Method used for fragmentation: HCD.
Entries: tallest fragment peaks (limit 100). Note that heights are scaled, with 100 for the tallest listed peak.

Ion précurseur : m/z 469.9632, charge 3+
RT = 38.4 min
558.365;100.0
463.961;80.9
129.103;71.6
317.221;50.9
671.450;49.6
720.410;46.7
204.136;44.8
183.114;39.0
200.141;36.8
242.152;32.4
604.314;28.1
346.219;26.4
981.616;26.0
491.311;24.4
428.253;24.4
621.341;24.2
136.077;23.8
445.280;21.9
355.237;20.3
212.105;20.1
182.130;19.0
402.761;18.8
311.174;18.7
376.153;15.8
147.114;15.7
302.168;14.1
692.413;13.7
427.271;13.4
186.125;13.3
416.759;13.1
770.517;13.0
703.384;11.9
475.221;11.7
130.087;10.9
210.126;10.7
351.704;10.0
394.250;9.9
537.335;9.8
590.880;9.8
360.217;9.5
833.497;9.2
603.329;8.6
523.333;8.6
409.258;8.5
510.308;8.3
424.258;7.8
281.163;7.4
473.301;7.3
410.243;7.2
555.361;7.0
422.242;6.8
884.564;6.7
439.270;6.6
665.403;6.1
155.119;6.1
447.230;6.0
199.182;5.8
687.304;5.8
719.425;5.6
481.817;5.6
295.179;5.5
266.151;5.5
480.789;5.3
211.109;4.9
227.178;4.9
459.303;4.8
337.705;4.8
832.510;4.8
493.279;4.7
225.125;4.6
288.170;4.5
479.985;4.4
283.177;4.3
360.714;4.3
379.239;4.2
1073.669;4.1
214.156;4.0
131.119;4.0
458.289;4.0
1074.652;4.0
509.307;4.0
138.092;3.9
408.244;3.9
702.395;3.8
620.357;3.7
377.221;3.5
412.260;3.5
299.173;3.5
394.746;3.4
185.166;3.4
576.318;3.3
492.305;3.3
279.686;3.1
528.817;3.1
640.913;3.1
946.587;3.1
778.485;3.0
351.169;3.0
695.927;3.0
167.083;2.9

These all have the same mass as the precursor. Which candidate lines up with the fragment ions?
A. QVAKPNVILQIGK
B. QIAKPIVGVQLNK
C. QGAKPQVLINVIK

A fits best.

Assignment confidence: 0.99
Peaks accounted for:
558.37  y_5
463.96  parent-H2O 3+
129.10  y_1-H2O
317.22  y_3
671.45  y_6
720.41  b_7-NH3
204.14  y_2
200.14  a_2
242.15  internal-LQ
981.62  y_9
491.31  y_9 2+
428.25  y_4-NH3
621.34  b_6-NH3
445.28  y_4
355.24  internal-ILQ
212.11  internal-PN
311.17  b_6-NH3 2+
147.11  y_1
427.27  b_4
186.13  y_2-H2O
416.76  b_8-H2O 2+
770.52  y_7
130.09  y_1-NH3
210.13  b_2-H2O
537.34  b_10-H2O 2+
590.88  y_11 2+
360.22  b_7-H2O 2+
833.50  b_8-NH3
409.26  b_4-H2O
424.26  internal-PNVI
281.16  b_3-H2O
473.30  b_9-H2O 2+
410.24  b_4-NH3
555.36  y_10 2+
884.56  y_8
439.27  internal-KPNV
665.40  internal-PNVILQ
199.18  internal-IL-CO
719.43  b_7-H2O
211.11  b_2-NH3
227.18  internal-IL
832.51  b_8-H2O
214.16  internal-LQ-CO
620.36  b_6-H2O
412.26  internal-LQIG
299.17  b_3
279.69  y_5 2+
946.59  b_9-NH3